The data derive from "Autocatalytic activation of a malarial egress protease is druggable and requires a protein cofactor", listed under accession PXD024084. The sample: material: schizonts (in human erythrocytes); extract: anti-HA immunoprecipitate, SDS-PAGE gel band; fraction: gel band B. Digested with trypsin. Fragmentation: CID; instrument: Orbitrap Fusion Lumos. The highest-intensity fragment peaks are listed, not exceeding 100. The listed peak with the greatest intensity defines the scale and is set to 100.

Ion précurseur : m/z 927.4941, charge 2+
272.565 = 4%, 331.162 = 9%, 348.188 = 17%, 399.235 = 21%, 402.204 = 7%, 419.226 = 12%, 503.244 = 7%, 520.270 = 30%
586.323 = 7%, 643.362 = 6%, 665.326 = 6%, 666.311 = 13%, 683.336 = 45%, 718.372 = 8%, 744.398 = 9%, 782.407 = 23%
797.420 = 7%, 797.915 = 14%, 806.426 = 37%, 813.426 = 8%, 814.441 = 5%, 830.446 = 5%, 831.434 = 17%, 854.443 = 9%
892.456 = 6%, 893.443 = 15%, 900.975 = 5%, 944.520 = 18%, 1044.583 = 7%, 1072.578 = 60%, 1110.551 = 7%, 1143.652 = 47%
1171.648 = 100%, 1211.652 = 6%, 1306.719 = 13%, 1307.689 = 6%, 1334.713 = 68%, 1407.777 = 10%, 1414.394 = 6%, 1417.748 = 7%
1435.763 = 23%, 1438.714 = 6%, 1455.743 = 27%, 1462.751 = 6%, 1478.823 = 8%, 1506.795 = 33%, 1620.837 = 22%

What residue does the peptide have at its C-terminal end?
Lysine, symbol K.

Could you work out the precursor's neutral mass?
1852.974 Da, which is the difference m/z − 1.00728 multiplied by 2.

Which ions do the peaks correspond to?
y3-NH3+ (331.162), y3+ (348.188), b3+ (399.235), y4-NH3+ (402.204), y4+ (419.226), y5-NH3+ (503.244), y5+ (520.270), b10++ (586.323), b5+ (643.362), y6-H2O+ (665.326), y6-NH3+ (666.311), y6+ (683.336), b12++ (718.372), b6+ (744.398), y7+ (782.407), y14-H2O++ (797.420), y14-NH3++ (797.915), y14++ (806.426), b7-H2O+ (813.426), b7+ (831.434), b15++ (854.443), y8-H2O+ (892.456), y8-NH3+ (893.443), b8+ (944.520), a9+ (1044.583), b9+ (1072.578), a10+ (1143.652), b10+ (1171.648), a11+ (1306.719), b11+ (1334.713), b12-H2O+ (1417.748), b12+ (1435.763), y13-NH3+ (1438.714), y13+ (1455.743), b13+ (1506.795), b14+ (1620.837)

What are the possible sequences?
LERPFTSIQVYTANSK - 99%

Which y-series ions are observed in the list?
y3, y4, y5, y6, y7, y13 and y14.